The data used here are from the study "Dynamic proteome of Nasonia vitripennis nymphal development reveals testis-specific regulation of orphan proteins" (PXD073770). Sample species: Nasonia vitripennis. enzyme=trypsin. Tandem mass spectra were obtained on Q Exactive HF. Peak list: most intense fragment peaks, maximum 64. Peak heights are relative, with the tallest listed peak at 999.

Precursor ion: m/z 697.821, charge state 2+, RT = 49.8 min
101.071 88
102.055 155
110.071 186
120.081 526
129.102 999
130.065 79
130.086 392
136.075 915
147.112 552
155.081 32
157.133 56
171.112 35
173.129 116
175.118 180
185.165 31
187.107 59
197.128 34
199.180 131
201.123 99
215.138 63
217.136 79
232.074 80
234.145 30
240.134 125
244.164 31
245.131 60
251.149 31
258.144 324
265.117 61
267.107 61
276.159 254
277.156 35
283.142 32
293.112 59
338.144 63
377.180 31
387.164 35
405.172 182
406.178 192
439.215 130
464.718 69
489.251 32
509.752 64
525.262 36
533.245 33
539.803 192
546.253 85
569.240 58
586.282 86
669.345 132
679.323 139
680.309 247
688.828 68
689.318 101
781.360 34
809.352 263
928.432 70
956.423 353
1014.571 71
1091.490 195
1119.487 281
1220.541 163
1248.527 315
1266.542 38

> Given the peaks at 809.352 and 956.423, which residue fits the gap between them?
A residue mass of 147.068, that of phenylalanine (F), matches the observed gap of 147.071.

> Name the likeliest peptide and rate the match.
#1 FNDRFEFYEK: almost certain, 99%

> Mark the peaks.
129.10: y1-H2O
136.08: Y immonium
147.11: y1
120.08: F immonium
130.09: y1-NH3
956.42: b7
258.14: y2-H2O
1248.53: b9
1119.49: b8
809.35: b6
680.31: b5
1091.49: a8
102.06: E immonium
439.22: y3
586.28: y4
928.43: a7
509.75: y7++
265.12: internal YE-CO
293.11: internal YE
781.36: a6
533.25: b4

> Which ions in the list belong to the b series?
b4, b5, b6, b7, b8 and b9.

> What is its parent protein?
Ubiquitin carboxyl-terminal hydrolase 7 (A0A7M6UW06), residues 420 to 429 (not unique: other genes encoding it, 5).

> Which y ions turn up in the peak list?
y1, y3, y4 and y7.

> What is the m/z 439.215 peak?
m/z 439.215 is labelled y3, which refers to the last 3 residues (YEK), charge 1+.